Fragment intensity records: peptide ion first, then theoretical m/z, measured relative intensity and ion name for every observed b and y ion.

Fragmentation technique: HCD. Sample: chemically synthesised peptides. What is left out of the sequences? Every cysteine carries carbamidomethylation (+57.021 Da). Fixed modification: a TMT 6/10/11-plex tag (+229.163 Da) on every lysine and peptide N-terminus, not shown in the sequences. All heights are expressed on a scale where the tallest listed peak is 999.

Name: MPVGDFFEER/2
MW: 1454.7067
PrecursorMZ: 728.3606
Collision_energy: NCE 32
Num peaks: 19
175.119 240 y1+
304.162 350 y2+
361.211 739 b1+
433.204 20 y3+
458.263 20 b2+
548.259 40 y9++
557.332 60 b3+
580.273 20 y4+
614.353 20 b4+
727.341 470 y5+
729.380 440 b5+
842.368 20 y6+
876.449 160 b6+
899.389 90 y7+
998.458 50 y8+
1023.517 90 b7+
1095.510 999 y9+
1152.560 190 b8+
1281.602 120 b9+

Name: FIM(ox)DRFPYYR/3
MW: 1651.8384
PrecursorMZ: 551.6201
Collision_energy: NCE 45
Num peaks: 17
175.119 999 y1+
299.653 110 y4++
338.182 170 y2+
377.239 869 b1+
451.238 330 y6++
454.747 130 b5++
490.323 480 b2+
501.246 260 y3+
508.751 70 y7++
528.281 10 b6++
582.269 90 y8++
598.298 969 y4+
637.358 40 b3+
745.367 370 y5+
752.385 20 b4+
1152.607 40 b7+
1276.614 20 y9+

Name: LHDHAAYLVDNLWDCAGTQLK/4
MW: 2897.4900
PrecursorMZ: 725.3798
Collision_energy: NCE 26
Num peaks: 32
359.737 40 y4++
366.703 30 b4++
376.276 360 y1+
402.222 50 b5++
437.740 130 b6++
489.360 450 y2+
493.591 30 b11+++
503.781 30 y7++
519.272 120 b7++
575.814 220 b8++
593.312 100 b13+++
617.418 270 y3+
625.348 190 b9++
631.655 90 b14+++
682.862 160 b10++
718.466 110 y4+
727.684 90 b17+++
732.399 40 b4+
739.883 799 b11++
761.367 60 b18+++
775.488 410 y5+
796.425 999 b12++
841.748 40 b20+++
846.525 140 y6+
889.465 120 b13++
946.978 370 b14++
1006.555 70 y7+
1026.994 80 b15++
1062.512 90 b16++
1091.023 80 b17++
1121.582 90 y8+
1205.576 30 b19++

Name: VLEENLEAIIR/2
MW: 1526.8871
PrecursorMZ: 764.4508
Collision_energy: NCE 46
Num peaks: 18
175.119 999 y1+
288.203 180 y2+
329.239 709 b1+
401.287 80 y3+
442.323 370 b2+
472.324 420 y4+
571.365 380 b3+
601.367 60 y5+
700.408 360 b4+
714.451 50 y6+
814.451 659 b5+
828.494 100 y7+
927.535 140 b6+
957.536 80 y8+
1056.578 160 b7+
1086.579 40 y9+
1127.615 50 b8+
1199.663 70 y10+

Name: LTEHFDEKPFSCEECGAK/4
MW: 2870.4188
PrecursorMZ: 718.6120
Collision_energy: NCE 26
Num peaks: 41
332.686 310 y4++
355.705 258 b4++
376.276 413 y1+
397.207 52 y5++
429.240 103 b5++
447.313 258 y2+
486.753 172 b6++
486.938 327 b8+++
504.334 861 y3+
519.289 17 b9+++
541.744 34 y7++
551.274 86 b7++
568.312 86 b10+++
573.345 103 b3+
597.322 86 b11+++
650.666 103 b12+++
664.365 568 y4+
693.680 500 b13+++
707.321 190 y10++
710.403 121 b4+
721.348 34 y14+++
729.903 655 b8++
736.694 999 b14+++
767.034 17 y15+++
790.038 431 b15+++
793.408 207 y5+
809.045 138 b16+++
810.049 69 y16+++
832.724 103 b17+++
851.964 52 b10++
885.950 34 y11++
895.480 69 b11++
922.450 34 y6+
950.471 34 y12++
975.495 34 b12++
1007.984 86 y13++
1040.016 86 b13++
1081.519 52 y14++
1104.538 103 b14++
1169.513 17 y8+
1413.634 34 y10+

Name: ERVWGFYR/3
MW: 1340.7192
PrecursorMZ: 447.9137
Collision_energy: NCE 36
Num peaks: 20
175.119 549 y1+
243.129 10 y3++
258.161 400 b2++
307.695 20 b3++
338.182 160 y2+
359.213 140 b1+
400.734 20 b4++
429.245 280 b5++
485.251 170 y3+
492.264 130 y7++
502.779 310 b6++
515.314 20 b2+
542.272 999 y4+
584.311 140 b7++
614.382 20 b3+
728.352 500 y5+
827.420 190 y6+
857.483 70 b5+
983.521 30 y7+
1004.552 60 b6+

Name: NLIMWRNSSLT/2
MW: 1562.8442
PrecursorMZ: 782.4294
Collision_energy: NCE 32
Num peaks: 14
344.213 739 b1+
457.297 659 b2+
522.305 410 b6++
570.381 769 b3+
579.326 110 b7++
622.842 170 b8++
666.358 689 b9++
677.358 140 y6+
701.422 619 b4+
722.900 999 b10++
887.501 190 b5+
994.477 320 y8+
1107.562 290 y9+
1220.646 250 y10+

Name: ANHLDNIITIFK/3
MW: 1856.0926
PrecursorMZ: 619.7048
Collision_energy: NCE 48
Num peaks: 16
276.658 729 b3++
301.207 180 b1+
333.200 140 b4++
376.276 400 y1+
390.714 999 b5++
415.250 989 b2+
447.735 330 b6++
504.277 30 b7++
523.344 490 y2+
552.309 879 b3+
636.428 110 y3+
665.393 50 b4+
737.476 140 y4+
780.420 80 b5+
850.560 40 y5+
894.463 80 b6+

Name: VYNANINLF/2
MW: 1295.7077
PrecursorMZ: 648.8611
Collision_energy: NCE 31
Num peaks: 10
166.086 40 y1+
279.170 70 y2+
329.239 60 b1+
492.302 70 b2+
606.345 250 b3+
677.382 310 b4+
791.425 999 b5+
904.509 260 b6+
1018.552 450 b7+
1131.636 10 b8+

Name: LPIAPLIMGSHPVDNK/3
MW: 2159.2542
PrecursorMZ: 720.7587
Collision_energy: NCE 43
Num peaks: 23
343.254 999 b1+
376.276 210 y1+
401.237 70 y5++
440.307 120 b2+
469.766 20 y6++
490.319 599 y2+
553.391 300 b3+
605.346 290 y3+
607.313 10 y9++
624.428 829 b4+
663.856 10 y10++
704.414 140 y4+
721.481 40 b5+
768.924 20 y12++
801.467 679 y5+
834.565 320 b6+
938.526 20 y6+
947.649 90 b7+
1078.690 20 b8+
1082.579 40 y8+
1135.711 30 b9+
1213.620 40 y9+
1222.743 30 b10+

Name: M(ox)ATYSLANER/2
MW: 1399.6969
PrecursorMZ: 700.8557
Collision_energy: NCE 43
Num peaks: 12
175.119 999 y1+
304.162 160 y2+
377.206 80 b1+
418.204 80 y3+
489.242 130 y4+
549.290 80 b3+
602.326 120 y5+
689.358 110 y6+
799.386 40 b5+
852.421 260 y7+
953.469 140 y8+
1024.506 280 y9+

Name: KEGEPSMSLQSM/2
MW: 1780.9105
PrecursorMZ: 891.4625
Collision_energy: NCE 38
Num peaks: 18
150.058 220 y1+
237.090 90 y2+
365.149 40 y3+
543.813 769 b6++
587.428 200 b1+
609.334 589 b7++
652.850 999 b8++
709.392 180 b9++
716.471 140 b2+
773.421 130 b10++
816.937 20 b11++
880.390 20 y8+
902.535 360 b4+
999.588 20 b5+
1086.620 110 b6+
1217.660 80 b7+
1304.692 100 b8+
1417.776 30 b9+